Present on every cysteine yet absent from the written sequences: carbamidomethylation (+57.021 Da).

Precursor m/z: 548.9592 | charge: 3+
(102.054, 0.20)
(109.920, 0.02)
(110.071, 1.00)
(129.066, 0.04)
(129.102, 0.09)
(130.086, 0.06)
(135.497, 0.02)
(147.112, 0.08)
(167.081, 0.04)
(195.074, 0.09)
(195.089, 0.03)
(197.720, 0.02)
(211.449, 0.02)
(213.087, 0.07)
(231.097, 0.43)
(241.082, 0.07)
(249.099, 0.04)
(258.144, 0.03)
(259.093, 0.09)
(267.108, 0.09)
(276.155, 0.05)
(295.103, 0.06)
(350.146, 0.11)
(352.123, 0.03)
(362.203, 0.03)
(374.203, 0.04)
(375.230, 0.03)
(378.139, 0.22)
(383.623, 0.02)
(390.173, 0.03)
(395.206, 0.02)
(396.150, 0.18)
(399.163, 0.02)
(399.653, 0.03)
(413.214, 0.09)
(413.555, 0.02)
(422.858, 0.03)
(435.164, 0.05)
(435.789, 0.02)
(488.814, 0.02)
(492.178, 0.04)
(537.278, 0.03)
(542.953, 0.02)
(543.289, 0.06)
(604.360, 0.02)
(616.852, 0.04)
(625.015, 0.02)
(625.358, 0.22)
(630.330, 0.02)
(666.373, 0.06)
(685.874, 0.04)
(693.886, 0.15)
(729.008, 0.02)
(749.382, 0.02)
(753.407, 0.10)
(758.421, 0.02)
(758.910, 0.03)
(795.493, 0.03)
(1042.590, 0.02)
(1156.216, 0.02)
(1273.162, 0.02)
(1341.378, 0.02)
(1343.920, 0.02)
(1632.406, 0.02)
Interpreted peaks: 147.112 y1; 276.155 y2; 413.214 y3; 666.373 y5; 753.407 y6; 625.358 y11^2; 693.886 y12^2; 758.421 y13^2; 259.093 b2; 396.150 b3; 129.102 y1-18; 130.086 y1-17; 258.144 y2-18; 395.206 y3-18; 616.852 y11-17^2; 241.082 b2-18; 378.139 b3-18; 435.164 b4-18; 492.178 b5-18; 102.054 a1; 231.097 a2; 542.953 prec-18^3; 543.289 prec-17^3; 195.089 int HG; 249.099 int EH-18; 267.108 int EH; 110.071 immonium H
Interpretation: EEHGGLIRSPRHEK
Reliability: 99%
Theoretical neutral mass: 1643.8492 Da
Mass error: +4.0 ppm
Matched intensity: 75%
Backbone bonds with an ion: 8 of 13
Protein: Splicing factor U2AF 65 kDa subunit (U2AF2, P26368)
Residues: 71-84
Organism: Homo sapiens
Neutral mass: 1643.856 Da
Residues the ladder does not order: G4-R8, P10-R11

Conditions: organism=Homo sapiens. Protein cleavage by trypsin. For these spectra the fragmentation method was HCD.